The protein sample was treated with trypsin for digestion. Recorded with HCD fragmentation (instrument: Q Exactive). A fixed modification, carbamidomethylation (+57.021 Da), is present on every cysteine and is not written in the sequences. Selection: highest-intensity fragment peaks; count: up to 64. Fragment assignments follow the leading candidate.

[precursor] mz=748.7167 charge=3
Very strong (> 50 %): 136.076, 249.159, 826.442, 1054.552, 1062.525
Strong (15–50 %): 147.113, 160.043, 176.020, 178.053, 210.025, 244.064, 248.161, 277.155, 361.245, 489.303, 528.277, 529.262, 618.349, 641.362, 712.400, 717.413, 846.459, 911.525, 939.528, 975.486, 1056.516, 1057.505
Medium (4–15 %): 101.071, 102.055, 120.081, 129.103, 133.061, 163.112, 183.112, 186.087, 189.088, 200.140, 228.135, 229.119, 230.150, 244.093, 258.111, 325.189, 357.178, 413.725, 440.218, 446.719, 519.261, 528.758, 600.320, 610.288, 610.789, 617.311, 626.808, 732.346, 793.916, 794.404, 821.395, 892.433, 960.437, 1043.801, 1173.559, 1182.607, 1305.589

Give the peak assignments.
y1 +K 147.11, y2 +T 248.16, y3 +I 361.25, y4 +Q 489.30, y5 +E 618.35, y6 +V 717.41, y7 +E 846.46, y9 +SE 1062.53, b4 528.28, b5 +L 641.36, b6 +A 712.40, b7 +N 826.44, b7^2 413.73, b8 +L 939.53, b9 +D 1054.55, b10 +Q 1182.61, y1-H2O 129.10, y2-H2O 230.15, y10-NH3 1173.56, b11-NH3^2 626.81, int AN 186.09, int NL-CO 200.14, int NL 228.14, int LD 229.12, int DQ 244.09, int EQ 258.11, int LDQ 357.18, imm. Q 101.07, imm. E 102.06

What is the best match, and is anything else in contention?
IREELANLDQSEEVEQITK
Estimated confidence: very strong, 99%

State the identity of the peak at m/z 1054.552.
The ion b9 gives the peak at m/z 1054.552; it corresponds to the first 9 residues (IREELANLD), charge 1+.